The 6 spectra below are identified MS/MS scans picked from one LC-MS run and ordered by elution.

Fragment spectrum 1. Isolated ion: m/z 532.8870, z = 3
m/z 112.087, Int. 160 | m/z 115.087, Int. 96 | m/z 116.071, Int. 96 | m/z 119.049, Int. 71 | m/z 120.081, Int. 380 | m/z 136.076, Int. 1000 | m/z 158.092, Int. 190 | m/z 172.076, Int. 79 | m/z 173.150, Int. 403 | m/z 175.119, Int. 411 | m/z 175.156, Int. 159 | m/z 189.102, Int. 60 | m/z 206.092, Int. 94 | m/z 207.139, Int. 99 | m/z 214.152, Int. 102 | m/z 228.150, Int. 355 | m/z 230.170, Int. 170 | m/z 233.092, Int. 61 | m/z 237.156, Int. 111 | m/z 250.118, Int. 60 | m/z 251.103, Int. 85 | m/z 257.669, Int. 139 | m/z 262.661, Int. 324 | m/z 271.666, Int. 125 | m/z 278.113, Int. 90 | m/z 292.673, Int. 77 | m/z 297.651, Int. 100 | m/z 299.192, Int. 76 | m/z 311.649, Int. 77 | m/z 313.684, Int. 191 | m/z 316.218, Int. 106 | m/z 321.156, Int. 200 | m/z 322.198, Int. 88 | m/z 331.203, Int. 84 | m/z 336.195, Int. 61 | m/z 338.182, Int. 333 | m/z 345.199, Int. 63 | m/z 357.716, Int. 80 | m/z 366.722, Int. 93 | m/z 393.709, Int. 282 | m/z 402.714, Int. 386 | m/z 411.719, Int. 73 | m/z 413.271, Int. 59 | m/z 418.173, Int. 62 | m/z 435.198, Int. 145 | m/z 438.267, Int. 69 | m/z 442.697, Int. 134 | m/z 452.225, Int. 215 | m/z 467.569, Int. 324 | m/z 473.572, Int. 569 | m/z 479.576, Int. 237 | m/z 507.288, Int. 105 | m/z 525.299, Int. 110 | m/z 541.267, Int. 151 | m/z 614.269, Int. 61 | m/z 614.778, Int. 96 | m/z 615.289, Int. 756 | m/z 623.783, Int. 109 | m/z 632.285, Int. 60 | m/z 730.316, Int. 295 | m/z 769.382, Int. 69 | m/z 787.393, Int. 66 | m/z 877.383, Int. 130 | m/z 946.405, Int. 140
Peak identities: y1 +R at 175.119 | y2 +Y at 338.182 | y3 +N at 452.225 | y4 +Y at 615.289 | y5 +D at 730.316 | y6 +F at 877.383 | y1-NH3 at 158.092 | y2-NH3 at 321.156 | y3-NH3 at 435.198 | y7-H3PO4 at 946.405 | b2-H3PO4^2 at 228.150 | b3-H3PO4^2 at 311.649 | b5-H3PO4^2 at 442.697 | int YN-CO at 250.118 | int YN at 278.113 | imm R-NH3 at 112.087 | imm F at 120.081 | imm Y at 136.076 | cleaved tag at 230.170
ID: (tmt)-S(ph)RS(ph)FDYNYR (prob. 95%)
Modifications: a TMT 6/10/11-plex tag on the N-terminus, phosphorylation on S1 and phosphorylation on S3
Molecular formula: C61[13C]4H96N17[15N]O25P2
Theoretical neutral mass: 1595.6374 Da
Precursor mass error: +1.1 ppm
Explained intensity: 47%
Taxon: Homo sapiens

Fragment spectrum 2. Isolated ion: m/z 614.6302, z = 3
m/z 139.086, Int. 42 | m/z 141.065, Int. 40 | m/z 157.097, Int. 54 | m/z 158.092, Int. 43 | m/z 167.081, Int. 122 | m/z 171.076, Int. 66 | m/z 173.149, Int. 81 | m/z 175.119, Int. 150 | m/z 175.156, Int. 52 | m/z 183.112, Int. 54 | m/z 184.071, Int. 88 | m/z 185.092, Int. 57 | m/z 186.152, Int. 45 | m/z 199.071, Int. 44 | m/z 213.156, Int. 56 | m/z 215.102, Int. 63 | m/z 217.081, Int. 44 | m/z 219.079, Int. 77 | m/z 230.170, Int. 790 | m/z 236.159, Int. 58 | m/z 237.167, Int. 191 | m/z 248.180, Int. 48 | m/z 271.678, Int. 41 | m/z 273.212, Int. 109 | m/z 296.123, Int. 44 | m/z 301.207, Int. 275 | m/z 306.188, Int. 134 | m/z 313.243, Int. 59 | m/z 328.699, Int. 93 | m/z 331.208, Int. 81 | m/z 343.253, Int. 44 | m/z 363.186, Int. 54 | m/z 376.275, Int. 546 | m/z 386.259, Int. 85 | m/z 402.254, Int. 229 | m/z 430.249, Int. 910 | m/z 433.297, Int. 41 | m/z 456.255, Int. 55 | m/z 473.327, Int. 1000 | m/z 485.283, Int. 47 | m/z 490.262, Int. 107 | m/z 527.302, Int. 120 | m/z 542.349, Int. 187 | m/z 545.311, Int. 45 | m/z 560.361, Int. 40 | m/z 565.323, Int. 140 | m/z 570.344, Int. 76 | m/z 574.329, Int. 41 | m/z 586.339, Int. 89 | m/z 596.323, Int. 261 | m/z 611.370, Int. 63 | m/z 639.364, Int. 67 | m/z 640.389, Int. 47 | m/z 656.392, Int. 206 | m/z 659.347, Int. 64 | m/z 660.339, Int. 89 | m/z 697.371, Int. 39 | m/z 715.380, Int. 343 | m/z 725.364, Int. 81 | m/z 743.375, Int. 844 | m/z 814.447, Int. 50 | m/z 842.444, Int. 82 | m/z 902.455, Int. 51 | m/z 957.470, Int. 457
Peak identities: y1 +K(tmt) at 376.275 | y2 +P at 473.327 | y2^2 at 237.167 | b1 +(tmt)-A at 301.207 | b2 +E at 430.249 | b3 +P at 527.302 | b5 +SE at 743.375 | b6 +V at 842.444 | b7 +D at 957.470 | y3-H3PO4 at 542.349 | y3-H3PO4^2 at 271.678 | y4-H3PO4 at 656.392 | y4-H3PO4^2 at 328.699 | y6-H3PO4 at 902.455 | b4-H2O at 596.323 | b5-H2O at 725.364 | a1 at 273.212 | a2 at 402.254 | a5 at 715.380 | a6 at 814.447 | int PS-CO at 157.097 | int PS-H2O at 167.081 | int PS at 185.092 | int SE-H2O at 199.071 | int VD at 215.102 | int SE at 217.081 | cleaved tag at 230.170
ID: (tmt)-AEPSEVDMNS(ph)PK(tmt) (prob. 99%)
Modifications: a TMT 6/10/11-plex tag on the N-terminus, phosphorylation on S10 and a TMT 6/10/11-plex tag on K12
Molecular formula: C69[13C]8H127N16[15N]2O29PS
Theoretical neutral mass: 1840.8684 Da
Precursor mass error: +0.2 ppm
Explained intensity: 75%
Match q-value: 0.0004
Taxon: Homo sapiens

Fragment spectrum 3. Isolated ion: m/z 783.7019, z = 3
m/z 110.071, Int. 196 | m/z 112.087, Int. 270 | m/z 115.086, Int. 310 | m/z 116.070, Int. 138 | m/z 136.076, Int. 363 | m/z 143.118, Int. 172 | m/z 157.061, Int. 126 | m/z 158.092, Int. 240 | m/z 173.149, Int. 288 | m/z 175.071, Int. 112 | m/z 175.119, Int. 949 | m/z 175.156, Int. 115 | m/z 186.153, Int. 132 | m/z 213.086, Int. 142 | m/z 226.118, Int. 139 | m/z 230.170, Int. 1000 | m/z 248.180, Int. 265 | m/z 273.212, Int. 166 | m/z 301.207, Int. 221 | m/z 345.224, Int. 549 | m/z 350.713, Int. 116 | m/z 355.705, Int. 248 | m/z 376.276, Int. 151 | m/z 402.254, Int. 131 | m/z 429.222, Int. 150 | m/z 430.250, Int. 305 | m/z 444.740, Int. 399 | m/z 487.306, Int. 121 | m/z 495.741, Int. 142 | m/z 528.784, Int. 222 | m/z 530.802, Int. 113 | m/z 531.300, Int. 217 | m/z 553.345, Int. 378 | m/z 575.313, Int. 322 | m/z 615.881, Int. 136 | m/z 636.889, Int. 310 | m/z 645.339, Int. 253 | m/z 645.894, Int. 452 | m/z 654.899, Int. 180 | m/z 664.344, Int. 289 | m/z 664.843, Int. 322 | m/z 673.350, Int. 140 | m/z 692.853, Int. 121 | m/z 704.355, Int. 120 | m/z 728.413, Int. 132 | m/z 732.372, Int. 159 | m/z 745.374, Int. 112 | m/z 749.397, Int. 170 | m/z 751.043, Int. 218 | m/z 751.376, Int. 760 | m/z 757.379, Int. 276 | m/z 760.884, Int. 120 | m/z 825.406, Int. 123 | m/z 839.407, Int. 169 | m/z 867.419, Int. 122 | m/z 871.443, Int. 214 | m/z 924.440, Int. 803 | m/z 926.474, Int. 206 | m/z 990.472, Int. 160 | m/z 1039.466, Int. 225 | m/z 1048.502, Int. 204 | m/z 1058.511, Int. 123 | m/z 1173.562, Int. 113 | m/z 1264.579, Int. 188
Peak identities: y1 +R at 175.119 | y3 +GI at 345.224 | y5 +TE at 575.313 | y6 +E at 704.355 | y7 +Y at 867.419 | y8 +G at 924.440 | y9 +D at 1039.466 | b1 +(tmt)-A at 301.207 | b2 +E at 430.250 | b3 +T at 531.300 | b4 +N at 645.339 | b5 +S at 732.372 | b6^2 +R at 444.740 | y1-NH3 at 158.092 | y12-H3PO4 at 1264.579 | b6-NH3 at 871.443 | b8-H3PO4^2 at 528.784 | b11-H3PO4^2 at 664.344 | b12-H3PO4^2 at 692.853 | a1 at 273.212 | a2 at 402.254 | p-H3PO4^3 at 751.043 | imm R-NH3 at 112.087 | imm Y at 136.076 | cleaved tag at 230.170 | b11-H3PO4^2 M+1 at 664.843
ID: (tmt)-AETNSRVS(ph)GVDGYETEGIR (prob. 99%)
Modifications: a TMT 6/10/11-plex tag on the N-terminus and phosphorylation on S8
Molecular formula: C91[13C]4H155N27[15N]O39P
Theoretical neutral mass: 2348.0848 Da
Precursor mass error: -0.4 ppm
Explained intensity: 53%
Taxon: Homo sapiens

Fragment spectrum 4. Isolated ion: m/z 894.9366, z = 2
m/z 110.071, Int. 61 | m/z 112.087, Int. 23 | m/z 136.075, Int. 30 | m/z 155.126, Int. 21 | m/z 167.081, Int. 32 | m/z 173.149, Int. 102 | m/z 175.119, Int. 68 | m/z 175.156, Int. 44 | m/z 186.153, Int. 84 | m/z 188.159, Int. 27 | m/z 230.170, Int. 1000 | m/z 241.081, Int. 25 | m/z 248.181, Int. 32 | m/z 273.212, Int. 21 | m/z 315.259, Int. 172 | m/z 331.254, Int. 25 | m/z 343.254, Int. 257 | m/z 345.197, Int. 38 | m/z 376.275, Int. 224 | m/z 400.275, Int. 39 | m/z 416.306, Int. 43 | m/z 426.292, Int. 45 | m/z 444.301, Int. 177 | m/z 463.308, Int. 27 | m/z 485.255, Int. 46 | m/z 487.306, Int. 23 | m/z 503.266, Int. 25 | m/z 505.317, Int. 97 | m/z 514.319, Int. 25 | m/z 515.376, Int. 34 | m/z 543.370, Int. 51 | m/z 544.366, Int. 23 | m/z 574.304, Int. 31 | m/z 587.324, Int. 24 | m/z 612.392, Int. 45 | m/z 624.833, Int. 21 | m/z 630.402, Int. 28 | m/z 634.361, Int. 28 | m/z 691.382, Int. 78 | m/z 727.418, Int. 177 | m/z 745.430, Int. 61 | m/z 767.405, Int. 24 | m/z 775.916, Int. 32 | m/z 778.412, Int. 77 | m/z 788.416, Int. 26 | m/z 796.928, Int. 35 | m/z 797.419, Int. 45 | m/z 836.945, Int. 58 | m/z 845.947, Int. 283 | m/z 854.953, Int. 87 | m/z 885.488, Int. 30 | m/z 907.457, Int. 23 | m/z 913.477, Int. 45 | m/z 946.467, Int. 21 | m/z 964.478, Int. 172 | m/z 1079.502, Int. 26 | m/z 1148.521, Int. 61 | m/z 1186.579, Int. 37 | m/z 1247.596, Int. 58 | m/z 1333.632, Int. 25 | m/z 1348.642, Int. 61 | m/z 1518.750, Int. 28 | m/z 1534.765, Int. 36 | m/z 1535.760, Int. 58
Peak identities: y1 +K(tmt) at 376.275 | y2 +E at 505.317 | y3 +E at 634.361 | y4 +G at 691.382 | y5 +S at 778.412 | y6 +E at 907.457 | y7 +G at 964.478 | y8 +D at 1079.502 | b1 +(tmt)-L at 343.254 | b2 +T at 444.301 | b3 +V at 543.370 | y2-H2O at 487.306 | y7-H2O at 946.467 | y9-H3PO4 at 1148.521 | y10-H3PO4 at 1247.596 | y11-H3PO4 at 1348.642 | b2-H2O at 426.292 | b4-H3PO4 at 612.392 | b5-H3PO4 at 727.418 | b7-H3PO4 at 913.477 | b10-H3PO4 at 1186.579 | a1 at 315.259 | a2 at 416.306 | a3 at 515.376 | p-H3PO4^2 at 845.947 | cleaved tag at 230.170
ID: (tmt)-LTVS(ph)DGESGEEK(tmt) (prob. 99%)
Modifications: a TMT 6/10/11-plex tag on the N-terminus, phosphorylation on S4 and a TMT 6/10/11-plex tag on K12
Molecular formula: C66[13C]8H124N15[15N]2O31P
Theoretical neutral mass: 1787.8596 Da
Precursor mass error: -0.5 ppm
Explained intensity: 69%
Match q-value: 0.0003
Taxon: Homo sapiens

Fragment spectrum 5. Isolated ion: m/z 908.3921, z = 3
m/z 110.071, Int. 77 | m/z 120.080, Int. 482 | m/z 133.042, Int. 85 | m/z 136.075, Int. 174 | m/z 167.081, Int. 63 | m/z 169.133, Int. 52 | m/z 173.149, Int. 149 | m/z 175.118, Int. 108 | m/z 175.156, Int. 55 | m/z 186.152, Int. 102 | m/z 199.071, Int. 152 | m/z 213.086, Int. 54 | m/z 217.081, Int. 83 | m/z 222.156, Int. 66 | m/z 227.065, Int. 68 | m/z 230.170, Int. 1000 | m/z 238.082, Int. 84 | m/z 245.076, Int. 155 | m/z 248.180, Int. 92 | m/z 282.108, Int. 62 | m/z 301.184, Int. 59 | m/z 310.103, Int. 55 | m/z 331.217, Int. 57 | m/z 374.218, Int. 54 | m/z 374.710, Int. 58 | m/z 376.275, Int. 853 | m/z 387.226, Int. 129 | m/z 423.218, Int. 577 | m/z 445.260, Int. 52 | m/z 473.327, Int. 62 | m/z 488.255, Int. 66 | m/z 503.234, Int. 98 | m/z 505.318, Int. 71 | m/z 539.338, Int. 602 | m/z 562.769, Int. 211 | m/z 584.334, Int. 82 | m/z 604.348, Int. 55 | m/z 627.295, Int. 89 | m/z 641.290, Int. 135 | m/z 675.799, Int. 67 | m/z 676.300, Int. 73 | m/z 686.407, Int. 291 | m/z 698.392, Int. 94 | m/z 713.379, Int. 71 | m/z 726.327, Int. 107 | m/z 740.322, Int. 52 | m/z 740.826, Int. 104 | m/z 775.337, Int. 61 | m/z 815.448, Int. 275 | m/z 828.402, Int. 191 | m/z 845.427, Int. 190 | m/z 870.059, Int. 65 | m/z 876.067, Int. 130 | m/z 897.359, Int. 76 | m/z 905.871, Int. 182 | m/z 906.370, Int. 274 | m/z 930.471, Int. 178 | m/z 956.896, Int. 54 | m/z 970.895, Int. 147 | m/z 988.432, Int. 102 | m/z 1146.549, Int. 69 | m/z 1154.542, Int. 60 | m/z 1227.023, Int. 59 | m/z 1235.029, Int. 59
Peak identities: y1 +K(tmt) at 376.275 | y2 +Y at 539.338 | y3 +F at 686.407 | y4 +E at 815.448 | y5 +D at 930.471 | y7 +SE at 1146.549 | b1 +(tmt)-T at 331.217 | b2 +N at 445.260 | b3^2 +R at 301.184 | b5 +ED at 845.427 | b5^2 at 423.218 | b6^2 +C(cam) at 503.234 | b8^2 +FE at 641.290 | b3-NH3 at 584.334 | b4-NH3 at 713.379 | b5-NH3 at 828.402 | b6-NH3 at 988.432 | b9-H3PO4^2 at 675.799 | b10-H3PO4^2 at 740.322 | b13-H3PO4^2 at 905.871 | int ES-H2O at 199.071 | int ES at 217.081 | int ED-H2O at 227.065 | int ED at 245.076 | imm F at 120.080 | imm C(cam) at 133.042 | imm Y at 136.075 | cleaved tag at 230.170 | b9-H3PO4^2 M+1 at 676.300 | b13-H3PO4^2 M+1 at 906.370
ID: (tmt)-TNREDC(cam)FES(ph)ESEDEFYK(tmt) (prob. 99%)
Modifications: a TMT 6/10/11-plex tag on the N-terminus, carbamidomethylation on C6, phosphorylation on S9 and a TMT 6/10/11-plex tag on K17
Molecular formula: C107[13C]8H170N25[15N]2O45PS
Theoretical neutral mass: 2722.1512 Da
Precursor mass error: +1.2 ppm
Explained intensity: 70%
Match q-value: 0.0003
Taxon: Homo sapiens

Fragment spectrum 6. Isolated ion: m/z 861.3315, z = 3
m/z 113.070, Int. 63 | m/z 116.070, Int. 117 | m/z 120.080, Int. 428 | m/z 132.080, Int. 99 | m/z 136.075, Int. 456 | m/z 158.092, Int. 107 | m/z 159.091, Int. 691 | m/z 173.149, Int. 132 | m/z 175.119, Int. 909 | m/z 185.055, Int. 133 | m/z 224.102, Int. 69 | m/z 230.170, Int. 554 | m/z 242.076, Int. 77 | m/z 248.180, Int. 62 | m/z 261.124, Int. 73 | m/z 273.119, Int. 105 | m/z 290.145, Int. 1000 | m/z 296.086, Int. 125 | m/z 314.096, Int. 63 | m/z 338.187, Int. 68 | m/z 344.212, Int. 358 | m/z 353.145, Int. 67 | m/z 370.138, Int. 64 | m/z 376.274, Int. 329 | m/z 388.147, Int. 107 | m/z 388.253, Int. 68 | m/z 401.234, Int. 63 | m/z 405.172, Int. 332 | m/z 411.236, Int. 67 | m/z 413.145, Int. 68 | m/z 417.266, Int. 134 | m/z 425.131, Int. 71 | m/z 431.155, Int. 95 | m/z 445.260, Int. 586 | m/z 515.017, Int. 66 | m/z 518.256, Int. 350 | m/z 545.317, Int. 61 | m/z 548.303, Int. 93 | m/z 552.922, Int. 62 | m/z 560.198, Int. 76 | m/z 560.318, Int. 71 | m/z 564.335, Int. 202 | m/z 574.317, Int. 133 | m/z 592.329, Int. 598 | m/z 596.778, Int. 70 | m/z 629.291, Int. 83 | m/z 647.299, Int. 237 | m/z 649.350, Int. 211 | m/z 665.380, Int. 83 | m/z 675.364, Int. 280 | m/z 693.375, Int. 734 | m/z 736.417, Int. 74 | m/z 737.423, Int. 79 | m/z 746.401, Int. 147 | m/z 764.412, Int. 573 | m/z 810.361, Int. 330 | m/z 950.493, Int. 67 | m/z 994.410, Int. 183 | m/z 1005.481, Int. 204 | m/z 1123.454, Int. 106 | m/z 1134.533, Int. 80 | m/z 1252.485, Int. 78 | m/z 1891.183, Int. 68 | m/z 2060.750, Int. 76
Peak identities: y1 +R at 175.119 | y2 +D at 290.145 | y3 +D at 405.172 | y4 +I at 518.256 | y5 +E at 647.299 | y6 +Y at 810.361 | b1 +(tmt)-N at 344.212 | b2 +T at 445.260 | b3 +F at 592.329 | b4 +T at 693.375 | b5 +A at 764.412 | b6 +W at 950.493 | y1-NH3 at 158.092 | y2-NH3 at 273.119 | y3-NH3 at 388.147 | y5-H2O at 629.291 | y8-H3PO4 at 994.410 | y9-H3PO4 at 1123.454 | y10-H3PO4 at 1252.485 | b3-H2O at 574.317 | b4-H2O at 675.364 | b5-H2O at 746.401 | b8-H3PO4 at 1134.533 | a2 at 417.266 | a3 at 564.335 | a4 at 665.380 | a5 at 736.417 | imm F at 120.080 | imm Y at 136.075 | imm W at 159.091 | cleaved tag at 230.170
ID: (tmt)-NTFTAWS(ph)DEES(ph)DYEIDDR (prob. 99%)
Modifications: a TMT 6/10/11-plex tag on the N-terminus, phosphorylation on S7 and phosphorylation on S11
Molecular formula: C101[13C]4H151N24[15N]O47P2
Theoretical neutral mass: 2580.9774 Da
Precursor mass error: -1.8 ppm
Explained intensity: 76%
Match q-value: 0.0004
Taxon: Homo sapiens

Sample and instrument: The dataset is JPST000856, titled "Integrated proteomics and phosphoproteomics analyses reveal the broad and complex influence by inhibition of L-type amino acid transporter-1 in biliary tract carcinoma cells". Sample source (organism): Homo sapiens. The sample: strain: KKU-055; material: biliary tract cancer cells; extract: IMAC phosphopeptide enrichment. The protease used was trypsin. Spectrometer: Q Exactive.